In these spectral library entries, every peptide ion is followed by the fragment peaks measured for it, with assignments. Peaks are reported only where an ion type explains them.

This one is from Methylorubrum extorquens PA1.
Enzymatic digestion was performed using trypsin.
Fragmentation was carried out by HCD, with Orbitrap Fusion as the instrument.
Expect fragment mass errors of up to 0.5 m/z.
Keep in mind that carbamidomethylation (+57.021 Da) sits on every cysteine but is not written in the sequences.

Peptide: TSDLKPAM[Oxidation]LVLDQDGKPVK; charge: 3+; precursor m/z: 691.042
129.22 80 y_1-H2O
147.18 31 y_1
161.10 27 a_2
189.13 30 b_2
286.14 26 b_3-H2O
304.08 66 b_3
343.27 55 y_3
417.26 27 b_4
478.37 22 b_9-H2O^2+
487.48 47 b_9^2+
500.43 57 y_9^2+
528.34 59 y_5
606.43 32 y_11^2+
628.61 36 y_17^3+
641.91 30 b_12-H2O^2+
643.36 30 y_6
657.52 42 y_18^3+
764.20 55 y_14^2+
771.46 22 y_7
828.20 39 y_15^2+
884.94 29 y_16^2+
886.54 68 y_8
887.68 40 y_8 isotope
942.07 23 y_17^2+
973.52 53 b_9
974.56 31 b_9 isotope
999.63 100 y_9
Probability: 99%

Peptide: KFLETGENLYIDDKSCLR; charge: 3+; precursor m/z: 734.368
136.06 57 Y immonium
175.04 13 y_1
276.19 16 b_2
288.13 13 y_2
389.52 31 b_3
447.29 20 y_7^2+
535.21 43 y_4
536.25 14 y_4 isotope
585.30 28 y_9^2+
642.08 12 y_10^2+
663.32 41 y_5
698.94 18 y_11^2+
778.50 28 y_6
779.51 16 y_6 isotope
805.36 16 b_7
834.19 11 b_14^2+
842.73 88 y_14^2+
893.58 86 y_7
894.50 51 y_7 isotope
919.69 37 b_8
963.83 100 y_16^2+
1006.62 51 y_8
1007.57 24 y_8 isotope
1032.61 46 b_9
1033.50 17 b_9 isotope
1037.39 88 y_17^2+
1169.65 40 y_9
1170.65 21 y_9 isotope
1282.80 19 y_10
Probability: 99%

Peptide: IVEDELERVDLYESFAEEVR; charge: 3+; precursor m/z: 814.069
120.16 10 F immonium
136.11 38 Y immonium
185.19 100 a_2
213.14 37 b_2
274.13 11 y_2
403.31 10 y_3
532.27 22 y_4
586.36 13 b_5
600.09 30 b_10^2+
603.29 28 y_5
604.33 14 y_5 isotope
621.77 10 y_10^2+
750.55 29 y_6
751.74 10 y_6 isotope
807.24 18 y_13^2+
837.52 60 y_7
838.61 24 y_7 isotope
871.78 20 y_14^2+
928.25 25 y_15^2+
949.55 21 y_8-NH3
966.55 21 y_8
967.45 21 b_8-NH3
968.57 9 b_8-NH3 isotope
992.89 34 y_16^2+
1050.29 51 y_17^2+
1083.76 10 b_9
1105.78 49 y_18-H2O^2+
1114.97 96 y_18^2+
1129.60 18 y_9
1164.54 34 y_19^2+
1198.55 16 b_10
1199.57 12 b_10 isotope
1311.81 9 b_11
Probability: 99%

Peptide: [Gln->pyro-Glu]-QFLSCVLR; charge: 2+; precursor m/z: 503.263
120.12 9 F immonium
175.06 25 y_1
231.05 16 a_2
259.14 4 b_2
288.16 25 y_2
344.28 9 a_3
370.18 2 y_3-NH3
372.18 14 b_3
387.19 31 y_3
431.20 3 a_4
441.27 4 b_4-H2O
459.15 9 b_4
460.32 3 b_4 isotope
547.27 46 y_4
548.39 6 y_4 isotope
634.40 100 y_5
635.37 16 y_5 isotope
729.45 2 y_6-H2O
747.37 10 y_6
Probability: 99%

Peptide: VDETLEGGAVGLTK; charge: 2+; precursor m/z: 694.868
129.08 27 y_1-H2O
147.14 15 y_1
187.19 13 a_2
197.25 12 b_2-H2O
215.03 76 b_2
231.21 14 y_2-NH3
248.15 23 y_2
344.16 12 b_3
418.12 32 y_4
427.15 19 b_4-H2O
445.18 24 b_4
517.38 23 y_5
530.35 13 a_5
558.28 11 b_5
588.44 10 y_6
645.48 53 y_7
646.57 17 y_7 isotope
702.46 82 y_8
703.45 22 y_8 isotope
814.45 12 y_9-NH3
831.62 100 y_9
832.63 24 y_9 isotope
944.65 43 y_10
1045.75 16 y_11
Probability: 99%